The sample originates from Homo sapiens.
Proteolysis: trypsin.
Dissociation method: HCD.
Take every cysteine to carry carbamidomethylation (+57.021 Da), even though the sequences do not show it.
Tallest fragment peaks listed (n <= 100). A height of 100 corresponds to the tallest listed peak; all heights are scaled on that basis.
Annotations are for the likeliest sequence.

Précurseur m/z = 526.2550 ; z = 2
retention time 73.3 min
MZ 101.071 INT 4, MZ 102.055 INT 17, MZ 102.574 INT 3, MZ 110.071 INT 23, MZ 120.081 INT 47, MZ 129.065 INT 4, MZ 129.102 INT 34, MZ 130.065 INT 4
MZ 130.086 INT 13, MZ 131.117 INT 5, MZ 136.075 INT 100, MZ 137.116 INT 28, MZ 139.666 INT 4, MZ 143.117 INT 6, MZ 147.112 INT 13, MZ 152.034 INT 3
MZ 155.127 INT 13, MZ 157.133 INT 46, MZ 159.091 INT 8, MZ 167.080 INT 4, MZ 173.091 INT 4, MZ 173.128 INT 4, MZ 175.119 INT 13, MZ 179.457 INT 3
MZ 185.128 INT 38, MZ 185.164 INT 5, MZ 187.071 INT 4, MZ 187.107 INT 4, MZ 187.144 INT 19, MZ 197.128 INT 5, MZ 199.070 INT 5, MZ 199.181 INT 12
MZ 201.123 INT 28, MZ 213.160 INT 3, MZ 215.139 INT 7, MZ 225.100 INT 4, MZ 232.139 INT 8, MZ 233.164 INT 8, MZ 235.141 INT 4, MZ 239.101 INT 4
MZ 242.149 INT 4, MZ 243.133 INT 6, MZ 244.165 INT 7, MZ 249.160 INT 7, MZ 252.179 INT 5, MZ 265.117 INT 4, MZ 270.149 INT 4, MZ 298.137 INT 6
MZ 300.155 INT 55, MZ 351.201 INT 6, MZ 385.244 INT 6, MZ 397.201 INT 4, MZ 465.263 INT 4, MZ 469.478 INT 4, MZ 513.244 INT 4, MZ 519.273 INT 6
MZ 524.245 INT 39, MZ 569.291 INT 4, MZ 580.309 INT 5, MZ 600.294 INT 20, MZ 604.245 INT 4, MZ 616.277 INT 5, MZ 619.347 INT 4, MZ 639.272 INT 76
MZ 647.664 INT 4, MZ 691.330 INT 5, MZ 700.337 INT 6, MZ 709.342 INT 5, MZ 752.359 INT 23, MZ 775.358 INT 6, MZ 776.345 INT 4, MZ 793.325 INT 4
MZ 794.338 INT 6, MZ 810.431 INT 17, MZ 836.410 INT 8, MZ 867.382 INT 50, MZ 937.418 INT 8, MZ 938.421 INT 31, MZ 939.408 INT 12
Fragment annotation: Imm-E 102.06, Imm-Y 136.08, a2 157.13, y1 175.12, b2 185.13, int(AD) 187.07, y2 232.14, b3 300.16, y4 524.25, y5 639.27, b6 691.33, y6 752.36, y7 867.38, y8 938.42
Candidates:
  LADIN[Deamidated]YEGR [confident, 99%]
Formula: C45H70N12O17; Backbone bonds with an ion: 8 of 8; From protein: Nuclear pore complex protein Nup98-Nup96 (NUP98, P52948); Location: 843-851; Species: Homo sapiens; Measured neutral mass: 1050.495 Da; Order taken from the database: none